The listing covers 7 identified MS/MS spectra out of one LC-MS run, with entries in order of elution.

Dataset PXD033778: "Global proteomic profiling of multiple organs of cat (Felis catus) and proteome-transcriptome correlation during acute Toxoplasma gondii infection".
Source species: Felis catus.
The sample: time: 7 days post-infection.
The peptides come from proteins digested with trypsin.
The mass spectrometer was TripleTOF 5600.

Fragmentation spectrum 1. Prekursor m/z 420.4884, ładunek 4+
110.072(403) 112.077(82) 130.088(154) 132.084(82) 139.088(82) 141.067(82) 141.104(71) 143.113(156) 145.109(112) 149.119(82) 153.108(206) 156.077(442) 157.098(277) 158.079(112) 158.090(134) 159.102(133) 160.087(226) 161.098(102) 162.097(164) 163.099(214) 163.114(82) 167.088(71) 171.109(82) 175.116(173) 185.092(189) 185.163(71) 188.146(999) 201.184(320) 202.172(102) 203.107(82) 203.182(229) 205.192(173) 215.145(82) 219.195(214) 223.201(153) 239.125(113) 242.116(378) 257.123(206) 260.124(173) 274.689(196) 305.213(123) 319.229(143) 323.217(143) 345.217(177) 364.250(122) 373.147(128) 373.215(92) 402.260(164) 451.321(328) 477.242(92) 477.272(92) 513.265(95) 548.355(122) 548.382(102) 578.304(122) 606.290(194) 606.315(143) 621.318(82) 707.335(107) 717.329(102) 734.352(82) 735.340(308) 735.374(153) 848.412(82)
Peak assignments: 451.321 is y1 +K[+304.2054]; 548.382 is y2 +P; 274.689 is y2^2; 477.272 is b2 +[+304.2054]-DG; 606.315 is b3 +E; 735.340 is b4 +E; 717.329 is b4-H2O; 578.304 is a3; 305.213 is cleaved tag
Likeliest peptide: [+304.2054]-DGEEIVPSPK[+304.2054] - strong

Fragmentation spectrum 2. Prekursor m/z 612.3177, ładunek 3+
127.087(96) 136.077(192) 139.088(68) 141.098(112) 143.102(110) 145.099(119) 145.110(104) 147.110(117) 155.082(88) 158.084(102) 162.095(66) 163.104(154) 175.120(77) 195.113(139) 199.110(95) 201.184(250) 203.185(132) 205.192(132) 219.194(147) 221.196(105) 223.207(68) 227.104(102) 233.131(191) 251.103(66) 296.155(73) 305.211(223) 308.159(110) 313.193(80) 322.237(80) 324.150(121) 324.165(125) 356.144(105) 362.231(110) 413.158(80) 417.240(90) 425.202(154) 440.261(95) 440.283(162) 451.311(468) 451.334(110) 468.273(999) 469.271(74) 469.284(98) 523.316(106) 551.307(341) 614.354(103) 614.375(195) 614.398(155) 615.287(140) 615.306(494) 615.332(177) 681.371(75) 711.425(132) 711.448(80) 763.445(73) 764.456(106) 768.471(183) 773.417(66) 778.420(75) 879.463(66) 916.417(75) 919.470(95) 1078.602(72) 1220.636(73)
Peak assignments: 451.311 is y1 +K[+304.2054]; 614.375 is y2 +Y; 711.425 is y3 +P; 1220.636 is y8; 468.273 is b1 +[+304.2054]-Y; 615.306 is b2 +M[+15.9949]; 551.307 is b2-CH4SO; 440.283 is a1; 324.150 is internal PPE; 356.144 is internal PEE; 136.077 is immonium Y; 305.211 is cleaved tag
Likeliest peptide: [+304.2054]-YM[+15.9949]PPEEGPYK[+304.2054] - very strong

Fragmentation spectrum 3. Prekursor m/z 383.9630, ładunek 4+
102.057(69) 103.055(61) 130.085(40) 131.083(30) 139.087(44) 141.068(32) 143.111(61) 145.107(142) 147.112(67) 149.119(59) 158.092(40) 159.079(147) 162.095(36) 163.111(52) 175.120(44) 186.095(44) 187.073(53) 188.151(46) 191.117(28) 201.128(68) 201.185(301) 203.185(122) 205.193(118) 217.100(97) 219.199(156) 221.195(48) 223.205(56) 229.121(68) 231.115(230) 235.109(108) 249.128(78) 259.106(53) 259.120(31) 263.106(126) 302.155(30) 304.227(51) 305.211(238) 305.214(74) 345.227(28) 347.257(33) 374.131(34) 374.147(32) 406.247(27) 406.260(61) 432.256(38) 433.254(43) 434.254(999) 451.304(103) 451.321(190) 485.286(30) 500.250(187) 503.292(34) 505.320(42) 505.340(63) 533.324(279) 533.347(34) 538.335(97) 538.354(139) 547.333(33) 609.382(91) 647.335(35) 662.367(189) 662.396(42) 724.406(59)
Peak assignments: 451.321 is y1 +K[+304.2054]; 538.354 is y2 +S; 609.382 is y3 +A; 724.406 is y4 +D; 434.254 is b1 +[+304.2054]-E; 533.324 is b2 +V; 662.367 is b3 +E; 406.260 is a1; 505.320 is a2; 305.214 is cleaved tag
Likeliest peptide: [+304.2054]-EVEFDASK[+304.2054] - very strong

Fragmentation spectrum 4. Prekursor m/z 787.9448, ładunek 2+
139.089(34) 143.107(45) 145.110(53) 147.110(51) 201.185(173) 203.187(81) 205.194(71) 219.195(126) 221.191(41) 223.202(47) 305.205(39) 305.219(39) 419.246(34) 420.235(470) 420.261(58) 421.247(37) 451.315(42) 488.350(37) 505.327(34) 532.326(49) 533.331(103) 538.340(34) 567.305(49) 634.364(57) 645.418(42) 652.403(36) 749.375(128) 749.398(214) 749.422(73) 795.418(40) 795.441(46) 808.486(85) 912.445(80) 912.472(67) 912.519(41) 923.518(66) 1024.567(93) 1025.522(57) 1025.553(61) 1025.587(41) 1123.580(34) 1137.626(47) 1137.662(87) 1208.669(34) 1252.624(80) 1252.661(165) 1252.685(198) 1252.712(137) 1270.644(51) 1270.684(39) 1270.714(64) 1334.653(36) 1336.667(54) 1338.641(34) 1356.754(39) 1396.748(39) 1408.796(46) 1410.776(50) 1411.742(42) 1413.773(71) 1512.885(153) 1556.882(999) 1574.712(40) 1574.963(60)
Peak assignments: 451.315 is y1 +K[+304.2054]; 538.340 is y2 +S; 420.235 is b1 +[+304.2054]-D; 567.305 is b2 +F; 795.418 is b4 +ID; 1137.626 is y7-H2O; 652.403 is a3
Likeliest peptide: [+304.2054]-DFIDIESK[+304.2054] - strong

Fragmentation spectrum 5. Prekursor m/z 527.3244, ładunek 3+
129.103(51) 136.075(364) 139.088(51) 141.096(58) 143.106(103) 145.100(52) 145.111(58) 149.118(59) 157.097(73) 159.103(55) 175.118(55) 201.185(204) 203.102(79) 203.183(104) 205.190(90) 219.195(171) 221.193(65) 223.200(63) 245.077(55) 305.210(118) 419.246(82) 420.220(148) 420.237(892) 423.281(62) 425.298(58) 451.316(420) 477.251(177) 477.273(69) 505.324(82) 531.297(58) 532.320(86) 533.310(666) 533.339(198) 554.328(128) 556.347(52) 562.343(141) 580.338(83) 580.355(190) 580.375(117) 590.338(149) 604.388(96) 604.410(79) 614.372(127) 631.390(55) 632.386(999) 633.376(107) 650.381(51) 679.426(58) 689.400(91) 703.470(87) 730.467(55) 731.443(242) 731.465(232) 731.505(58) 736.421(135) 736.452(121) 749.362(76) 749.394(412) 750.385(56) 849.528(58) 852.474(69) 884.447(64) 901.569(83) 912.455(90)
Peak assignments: 451.316 is y1 +K[+304.2054]; 580.355 is y2 +E; 679.426 is y3 +V; 736.452 is y4 +G; 849.528 is y5 +L; 420.237 is b1 +[+304.2054]-D; 632.386 is b3 +IV; 731.465 is b4 +V; 901.569 is b6 +LG; 562.343 is y2-H2O; 614.372 is b3-H2O; 505.324 is a2; 604.388 is a3; 305.210 is cleaved tag
Likeliest peptide: [+304.2054]-DIVVLGVEK[+304.2054] - strong

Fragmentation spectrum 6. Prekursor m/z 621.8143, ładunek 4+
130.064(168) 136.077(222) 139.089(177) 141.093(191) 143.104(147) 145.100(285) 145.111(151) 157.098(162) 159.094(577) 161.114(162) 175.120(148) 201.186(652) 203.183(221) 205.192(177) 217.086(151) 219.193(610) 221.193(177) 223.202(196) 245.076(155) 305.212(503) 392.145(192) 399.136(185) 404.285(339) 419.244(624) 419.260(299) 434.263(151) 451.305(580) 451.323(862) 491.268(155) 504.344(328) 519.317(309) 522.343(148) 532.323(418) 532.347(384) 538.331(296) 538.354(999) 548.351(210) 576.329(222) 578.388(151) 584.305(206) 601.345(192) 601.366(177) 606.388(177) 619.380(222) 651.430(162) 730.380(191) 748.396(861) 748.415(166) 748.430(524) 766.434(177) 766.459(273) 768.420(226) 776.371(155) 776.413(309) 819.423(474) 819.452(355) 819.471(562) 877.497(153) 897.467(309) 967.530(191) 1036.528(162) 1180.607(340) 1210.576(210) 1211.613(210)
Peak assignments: 175.120 is y1 +R; 768.420 is y7; 897.467 is y8 +E; 1180.607 is y11 +PSV; 404.285 is b1 +[+304.2054]-V; 519.317 is b2 +D; 576.329 is b3 +G; 776.413 is b5 +AE; 159.094 is immonium W
Likeliest peptide: [+304.2054]-VDGAEWGGDLPSVEAQLGSHR - strong

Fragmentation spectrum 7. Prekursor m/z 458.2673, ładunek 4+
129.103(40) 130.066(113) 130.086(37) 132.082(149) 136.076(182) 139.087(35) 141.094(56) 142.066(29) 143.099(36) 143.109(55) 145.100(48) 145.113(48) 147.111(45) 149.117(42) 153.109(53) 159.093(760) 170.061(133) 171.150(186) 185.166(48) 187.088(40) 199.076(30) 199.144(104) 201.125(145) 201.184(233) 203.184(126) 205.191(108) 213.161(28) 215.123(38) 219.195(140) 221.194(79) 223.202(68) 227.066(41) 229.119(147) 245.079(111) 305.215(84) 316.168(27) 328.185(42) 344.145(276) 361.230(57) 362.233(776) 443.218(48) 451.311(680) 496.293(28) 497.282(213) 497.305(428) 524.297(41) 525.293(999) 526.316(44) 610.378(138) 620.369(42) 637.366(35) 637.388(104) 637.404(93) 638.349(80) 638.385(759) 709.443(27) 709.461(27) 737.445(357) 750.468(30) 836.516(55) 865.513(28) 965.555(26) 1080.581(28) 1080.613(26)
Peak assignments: 451.311 is y1 +K[+304.2054]; 637.404 is y2 +W; 750.468 is y3 +L; 865.513 is y4 +D; 362.233 is b1 +[+304.2054]-G; 525.293 is b2 +Y; 638.385 is b3 +I; 737.445 is b4 +V; 836.516 is b5 +V; 965.555 is b6 +E; 1080.581 is b7 +D; 620.369 is b3-H2O; 497.305 is a2; 610.378 is a3; 199.144 is internal VV; 328.185 is internal VVE; 344.145 is internal VED; 136.076 is immonium Y; 159.093 is immonium W
Likeliest peptide: [+304.2054]-GYIVVEDLWK[+304.2054] - very strong